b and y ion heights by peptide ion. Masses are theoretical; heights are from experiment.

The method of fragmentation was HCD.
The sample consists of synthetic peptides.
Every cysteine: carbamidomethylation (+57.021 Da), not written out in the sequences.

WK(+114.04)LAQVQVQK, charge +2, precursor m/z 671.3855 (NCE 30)
1195.658/2 b9
1155.684/10 y9
1067.600/6 b8
968.531/7 b7
913.547/100 y8
840.473/9 b6
800.462/43 y7
741.404/7 b5
729.425/12 y6
613.346/4 b4
601.367/13 y5
578.346/19 y9^2+
542.309/15 b3
534.303/2 b8^2+
502.298/12 y4
484.769/2 b7^2+
429.224/17 b2
420.740/2 b6^2+
374.240/15 y3
371.206/2 b5^2+
275.171/12 y2
147.113/9 y1

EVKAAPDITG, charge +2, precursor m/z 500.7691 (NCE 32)
824.451/26 b8
772.420/8 y8
711.367/77 b7
596.340/21 b6
502.251/5 y5
499.287/32 b5
463.253/2 b9^2+
428.250/10 b4
386.714/8 y8^2+
357.213/5 b3
229.118/4 b2
177.087/100 y2

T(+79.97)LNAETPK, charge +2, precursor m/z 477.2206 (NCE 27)
772.420/37 y7
659.336/100 y6
545.293/46 y5
474.256/11 y4
409.148/1 b3
386.714/22 y7^2+
345.213/12 y3
330.172/3 y6^2+
295.105/4 b2
244.166/18 y2
147.113/5 y1

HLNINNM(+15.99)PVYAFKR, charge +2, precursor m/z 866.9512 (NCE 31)
1595.836/5 y13
1558.783/3 b13
1482.752/34 y12
1368.709/11 y11
1255.625/22 y10
1212.583/3 b10
1141.582/9 y9
1049.520/4 b9
1027.539/6 y8
880.504/45 y7
853.398/9 b7
798.422/10 y13^2+
741.880/9 y12^2+
706.363/9 b6
684.383/12 y5
628.316/3 y10^2+
592.320/12 b5
521.319/12 y4
478.277/22 b4
450.282/17 y3
365.193/25 b3
303.214/3 y2
251.150/100 b2
175.119/23 y1

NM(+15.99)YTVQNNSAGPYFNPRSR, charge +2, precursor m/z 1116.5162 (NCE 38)
1093.554/34 y9
1036.532/10 y8
985.977/52 y17^2+
904.445/38 y16^2+
853.922/90 y15^2+
804.387/17 y14^2+
776.416/10 y6
740.358/28 y13^2+
683.337/24 y12^2+
629.348/10 y5
526.197/10 b4
515.305/59 y4
425.149/24 b3
262.151/55 y2
262.086/100 b2
175.119/83 y1

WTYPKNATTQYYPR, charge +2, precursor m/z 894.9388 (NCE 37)
1602.791/3 y13
1501.743/9 y12
1338.680/86 y11
1241.627/27 y10
1113.532/100 y9
999.489/48 y8
928.452/40 y7
827.405/23 y6
790.388/1 b6
751.375/7 y12^2+
726.357/9 y5
669.844/27 y11^2+
621.317/17 y10^2+
598.298/13 y4
435.235/14 y3
288.134/26 b2
272.172/22 y2
175.119/9 y1

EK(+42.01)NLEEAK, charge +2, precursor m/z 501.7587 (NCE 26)
873.468/3 y7
785.368/1 b6
703.362/100 y6
656.325/1 b5
589.319/31 y5
527.282/2 b4
476.235/56 y4
437.237/10 y7^2+
414.198/4 b3
347.193/26 y3
300.155/13 b2
218.150/32 y2
147.113/14 y1

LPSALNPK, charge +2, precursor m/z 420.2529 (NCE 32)
726.414/31 y7
629.362/91 y6
542.330/23 y5
471.293/10 y4
369.213/4 b4
363.711/100 y7^2+
358.208/15 y3
244.166/36 y2
211.144/7 b2
147.113/4 y1

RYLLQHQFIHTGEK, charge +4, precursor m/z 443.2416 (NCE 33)
1199.668/2 b9
1096.553/1 y9
1086.584/1 b8
959.495/6 y8
939.516/2 b7
831.436/10 y7
811.457/15 b6
684.367/10 y6
674.398/64 b5
668.867/4 b10^2+
600.338/18 b9^2+
571.283/30 y5
548.780/19 y9^2+
546.340/74 b4
543.796/60 b8^2+
541.951/11 b13^3+
498.937/5 b12^3+
484.265/5 y12^3+
479.930/4 b11^3+
470.262/100 b7^2+
446.247/9 b10^3+
434.225/58 y4
433.256/91 b3
416.222/11 y7^2+
406.232/24 b6^2+
366.189/8 y9^3+
342.687/2 y6^2+
337.703/2 b5^2+
333.177/29 y3
320.172/27 b2
286.145/10 y5^2+
273.674/2 b4^2+
217.616/2 y4^2+
217.132/1 b3^2+
147.113/32 y1

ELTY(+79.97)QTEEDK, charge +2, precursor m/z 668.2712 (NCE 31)
1093.409/92 y8
992.361/84 y7
749.331/71 y6
621.273/80 y5
603.750/7 y9^2+
547.208/100 y8^2+
520.225/32 y4
391.182/30 y3
262.140/47 y2
243.134/20 b2
147.113/30 y1

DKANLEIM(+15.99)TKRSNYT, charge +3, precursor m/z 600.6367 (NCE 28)
1129.567/1 y9
1016.483/4 y8
869.448/7 y7
840.922/4 b14^2+
784.420/4 b7
778.891/100 y13^2+
768.400/3 y6
759.391/4 b13^2+
743.372/37 y12^2+
686.350/15 y11^2+
671.336/10 b6
640.305/6 y5
629.808/13 y10^2+
565.287/19 y9^2+
542.293/6 b5
508.745/6 y8^2+
466.231/1 b8^2+
435.227/3 y7^2+
429.209/4 b4
315.166/12 b3
283.129/6 y2
244.129/26 b2
120.066/9 y1

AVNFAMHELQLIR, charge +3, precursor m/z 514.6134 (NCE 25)
1110.609/3 y9
1039.572/3 y8
908.531/5 y7
771.472/7 y6
735.898/5 y12^2+
686.364/100 y11^2+
642.430/3 y5
629.342/24 y10^2+
555.808/15 y9^2+
529.346/3 y4
520.289/8 y8^2+
454.769/7 y7^2+
401.287/5 y3
288.203/2 y2
285.156/6 b3
175.119/3 y1
171.113/22 b2

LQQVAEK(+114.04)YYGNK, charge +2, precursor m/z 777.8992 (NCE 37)
1185.590/42 y9
1086.521/67 y8
1015.484/20 y7
886.442/20 y6
644.304/56 y5
481.241/57 y4
469.277/13 b4
370.208/42 b3
318.177/38 y3
261.156/32 y2
242.150/100 b2
147.113/23 y1